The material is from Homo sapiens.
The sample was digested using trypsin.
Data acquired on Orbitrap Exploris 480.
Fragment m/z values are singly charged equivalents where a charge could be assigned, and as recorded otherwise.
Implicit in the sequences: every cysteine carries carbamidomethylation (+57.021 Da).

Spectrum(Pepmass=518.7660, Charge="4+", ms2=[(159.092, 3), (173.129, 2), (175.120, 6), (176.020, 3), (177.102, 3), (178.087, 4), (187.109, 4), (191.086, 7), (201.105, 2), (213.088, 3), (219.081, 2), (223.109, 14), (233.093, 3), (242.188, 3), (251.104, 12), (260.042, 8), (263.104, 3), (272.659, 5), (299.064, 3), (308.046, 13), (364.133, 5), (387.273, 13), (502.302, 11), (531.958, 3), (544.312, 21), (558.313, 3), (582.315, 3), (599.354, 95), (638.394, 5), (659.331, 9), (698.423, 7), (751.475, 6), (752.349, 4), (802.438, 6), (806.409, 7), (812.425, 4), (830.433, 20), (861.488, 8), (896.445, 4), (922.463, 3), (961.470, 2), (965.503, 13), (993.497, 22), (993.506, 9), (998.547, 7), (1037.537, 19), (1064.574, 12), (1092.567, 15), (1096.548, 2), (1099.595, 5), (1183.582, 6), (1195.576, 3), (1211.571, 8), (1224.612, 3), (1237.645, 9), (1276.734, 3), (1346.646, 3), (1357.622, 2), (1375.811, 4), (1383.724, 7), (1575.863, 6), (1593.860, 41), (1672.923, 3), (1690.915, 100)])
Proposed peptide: YSMPPLFHTHYVPDIVR - 99%
Molecular formula: C98H142N24O24S
Monoisotopic mass: 2071.0350 Da
Explained intensity: 57%
Backbone bonds with an ion: 12 of 16
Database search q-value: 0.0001
Species: Homo sapiens
Observed mass: 2071.035 Da
Residues the ladder does not order: Y1-S2, P5-L6, F7-H8, I15-V16
Identified fragments: 175.120 -> y1, 387.273 -> y3, 502.302 -> y4, 599.354 -> y5, 698.423 -> y6, 861.488 -> y7, 998.547 -> y8, 1099.595 -> y9, 1383.724 -> y11, 1593.860 -> y13, 531.958 -> y13+++, 1690.915 -> y14, 251.104 -> b2, 1211.571 -> b10, 1575.863 -> y13-H2O, 233.093 -> b2-H2O, 364.133 -> b3-H2O, 223.109 -> a2, 1183.582 -> a10, 191.086 -> int SM-CO, 213.088 -> int PD, 219.081 -> int SM